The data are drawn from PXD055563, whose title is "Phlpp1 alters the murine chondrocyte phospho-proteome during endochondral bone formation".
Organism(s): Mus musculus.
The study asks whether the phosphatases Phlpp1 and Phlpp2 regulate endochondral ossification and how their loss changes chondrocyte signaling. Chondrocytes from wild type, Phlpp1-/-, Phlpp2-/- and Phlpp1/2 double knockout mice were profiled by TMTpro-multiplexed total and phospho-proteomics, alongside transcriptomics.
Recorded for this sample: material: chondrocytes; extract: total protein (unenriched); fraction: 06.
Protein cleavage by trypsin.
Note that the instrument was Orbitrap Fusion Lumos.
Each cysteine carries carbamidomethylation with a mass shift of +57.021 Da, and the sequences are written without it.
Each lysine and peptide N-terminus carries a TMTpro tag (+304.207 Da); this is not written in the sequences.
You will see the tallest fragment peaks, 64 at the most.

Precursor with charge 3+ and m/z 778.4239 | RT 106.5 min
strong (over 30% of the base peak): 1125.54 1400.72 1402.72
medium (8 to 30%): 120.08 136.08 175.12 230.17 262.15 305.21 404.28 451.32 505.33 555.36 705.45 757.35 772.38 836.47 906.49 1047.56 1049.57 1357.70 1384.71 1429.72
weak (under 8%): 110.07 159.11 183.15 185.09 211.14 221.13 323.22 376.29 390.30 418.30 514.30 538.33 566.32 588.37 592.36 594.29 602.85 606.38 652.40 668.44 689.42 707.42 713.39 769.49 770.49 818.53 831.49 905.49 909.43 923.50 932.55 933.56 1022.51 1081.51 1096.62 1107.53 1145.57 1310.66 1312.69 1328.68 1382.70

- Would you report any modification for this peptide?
  Nope.

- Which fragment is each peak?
  m/z 136.08: Y immonium
m/z 175.12: y1
m/z 555.36: y5
m/z 404.28: b1
m/z 305.21: tag ion
m/z 505.33: b2
m/z 836.47: b5
m/z 923.50: b6
m/z 606.38: b3
m/z 905.49: b6-H2O
m/z 689.42: b4-H2O
m/z 668.44: y6
m/z 769.49: y7
m/z 376.29: a1
m/z 538.33: y5-NH3
m/z 707.42: b4
m/z 588.37: b3-H2O
m/z 932.55: y8

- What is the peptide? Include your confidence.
  VTTTESVTDYYTLPIGIR [confident]